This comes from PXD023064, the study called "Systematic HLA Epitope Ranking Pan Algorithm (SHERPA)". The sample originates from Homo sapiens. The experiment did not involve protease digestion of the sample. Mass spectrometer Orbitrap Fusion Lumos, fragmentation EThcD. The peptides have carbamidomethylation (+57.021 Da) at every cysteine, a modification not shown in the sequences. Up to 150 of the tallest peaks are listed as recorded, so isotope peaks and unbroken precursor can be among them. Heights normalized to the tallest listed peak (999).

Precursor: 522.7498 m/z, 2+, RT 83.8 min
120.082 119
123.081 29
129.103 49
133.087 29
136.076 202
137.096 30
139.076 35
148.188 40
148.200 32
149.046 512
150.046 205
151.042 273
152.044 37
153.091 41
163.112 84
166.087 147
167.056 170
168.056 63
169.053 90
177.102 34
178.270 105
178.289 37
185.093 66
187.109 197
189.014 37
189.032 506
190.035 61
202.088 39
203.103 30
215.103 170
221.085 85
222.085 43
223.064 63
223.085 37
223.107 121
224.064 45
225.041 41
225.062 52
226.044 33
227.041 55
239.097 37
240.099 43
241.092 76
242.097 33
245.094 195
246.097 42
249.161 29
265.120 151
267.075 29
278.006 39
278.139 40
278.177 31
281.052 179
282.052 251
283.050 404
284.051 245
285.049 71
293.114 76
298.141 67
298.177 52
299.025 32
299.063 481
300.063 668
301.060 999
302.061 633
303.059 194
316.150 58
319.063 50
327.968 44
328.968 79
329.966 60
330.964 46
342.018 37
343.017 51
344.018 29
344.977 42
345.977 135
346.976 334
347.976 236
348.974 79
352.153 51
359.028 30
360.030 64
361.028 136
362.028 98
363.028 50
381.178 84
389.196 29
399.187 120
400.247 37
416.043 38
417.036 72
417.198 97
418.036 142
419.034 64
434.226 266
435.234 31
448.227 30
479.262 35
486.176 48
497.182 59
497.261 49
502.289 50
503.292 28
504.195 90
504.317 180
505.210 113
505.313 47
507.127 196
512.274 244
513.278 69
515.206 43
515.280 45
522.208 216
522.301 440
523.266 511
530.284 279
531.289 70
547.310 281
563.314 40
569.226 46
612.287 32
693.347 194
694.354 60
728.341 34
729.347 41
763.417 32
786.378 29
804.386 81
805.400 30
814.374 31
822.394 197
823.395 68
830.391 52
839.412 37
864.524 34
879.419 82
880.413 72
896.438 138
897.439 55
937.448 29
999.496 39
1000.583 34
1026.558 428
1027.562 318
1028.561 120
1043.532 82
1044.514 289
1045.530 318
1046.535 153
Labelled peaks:
* 166.087 = y1 +F
* 223.107 = y2 +G
* 352.153 = y3 +E
* 729.347 = y6 +TLY
* 830.391 = y7 +T
* 612.287 = z5
* 814.374 = z7 +TT
* 215.103 = b2 +DV
* 316.150 = b3 +T
* 417.198 = b4 +T
* 530.284 = b5 +L
* 693.347 = b6 +Y
* 822.394 = b7 +E
* 879.419 = b8 +G
* 434.226 = c4
* 547.310 = c5 +L
* 839.412 = c7 +YE
* 896.438 = c8 +G
* 298.141 = b3-H2O
* 399.187 = b4-H2O
* 512.274 = b5-H2O
* 804.386 = b7-H2O
* 187.109 = a2
* 502.289 = a5
* 120.082 = imm. F
* 136.076 = imm. Y
* 435.234 = c4 isotope
* 503.292 = a5 isotope
* 513.278 = b5-H2O isotope
* 531.289 = b5 isotope
* 694.354 = b6 isotope
* 823.395 = b7 isotope
* 897.439 = c8 isotope
Interpretation: DVTTLYEGF
Match probability: 0.99
PTMs: none
Calculated monoisotopic mass: 1043.4811 Da
Precursor error: +3.7 ppm
Bond coverage: 7 of 8
Species: Homo sapiens
Measured neutral mass: 1043.485 Da
Residues whose order the peaks leave open: D1-V2